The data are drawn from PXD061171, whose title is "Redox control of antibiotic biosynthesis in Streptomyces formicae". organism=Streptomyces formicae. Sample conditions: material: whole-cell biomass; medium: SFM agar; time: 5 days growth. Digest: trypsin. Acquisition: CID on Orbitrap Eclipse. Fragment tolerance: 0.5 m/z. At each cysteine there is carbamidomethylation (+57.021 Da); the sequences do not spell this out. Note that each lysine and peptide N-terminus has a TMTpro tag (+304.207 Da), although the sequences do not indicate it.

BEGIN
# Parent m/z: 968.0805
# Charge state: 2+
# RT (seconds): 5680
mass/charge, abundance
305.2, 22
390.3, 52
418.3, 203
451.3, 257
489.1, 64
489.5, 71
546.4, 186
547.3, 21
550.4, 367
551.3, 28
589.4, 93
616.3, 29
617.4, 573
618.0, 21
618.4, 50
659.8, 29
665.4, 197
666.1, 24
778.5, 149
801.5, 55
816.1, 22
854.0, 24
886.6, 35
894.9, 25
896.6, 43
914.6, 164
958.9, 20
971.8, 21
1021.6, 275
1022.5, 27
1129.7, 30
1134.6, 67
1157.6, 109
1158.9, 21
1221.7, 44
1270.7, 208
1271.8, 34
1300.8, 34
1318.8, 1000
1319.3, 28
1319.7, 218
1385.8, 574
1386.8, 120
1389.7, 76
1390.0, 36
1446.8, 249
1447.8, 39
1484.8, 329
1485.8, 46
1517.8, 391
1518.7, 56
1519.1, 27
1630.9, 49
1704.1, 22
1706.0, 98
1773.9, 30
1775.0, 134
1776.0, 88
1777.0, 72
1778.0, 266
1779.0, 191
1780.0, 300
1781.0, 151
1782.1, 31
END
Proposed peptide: LAGAPSLGWLDVK, 99%
Chemical formula: C78[13C]14H149N17[15N]4O23 | Bonds covered: 12 of 12 | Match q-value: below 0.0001
Ion assignments: 390.3 is a1+ | 418.3 is b1+ | 451.3 is y1+ | 489.5 is b2+ | 546.4 is b3+ | 547.3 is b3+ iso1 | 550.4 is y2+ | 551.3 is y2+ iso1 | 589.4 is a4+ | 617.4 is b4+ | 659.8 is y9++ | 665.4 is y3+ | 778.5 is y4+ | 801.5 is b6+ | 886.6 is a7+ | 896.6 is b7-H2O+ | 914.6 is b7+ | 971.8 is b8+ | 1021.6 is y6+ | 1022.5 is y6+ iso1 | 1129.7 is a9+ | 1134.6 is y7+ | 1157.6 is b9+ | 1221.7 is y8+ | 1270.7 is b10+ | 1271.8 is b10+ iso1 | 1300.8 is y9-H2O+ | 1318.8 is y9+ | 1385.8 is b11+ | 1386.8 is b11+ iso1 | 1389.7 is y10+ | 1446.8 is y11+ | 1447.8 is y11+ iso1 | 1484.8 is b12+ | 1485.8 is b12+ iso1 | 1517.8 is y12+ | 1518.7 is y12+ iso1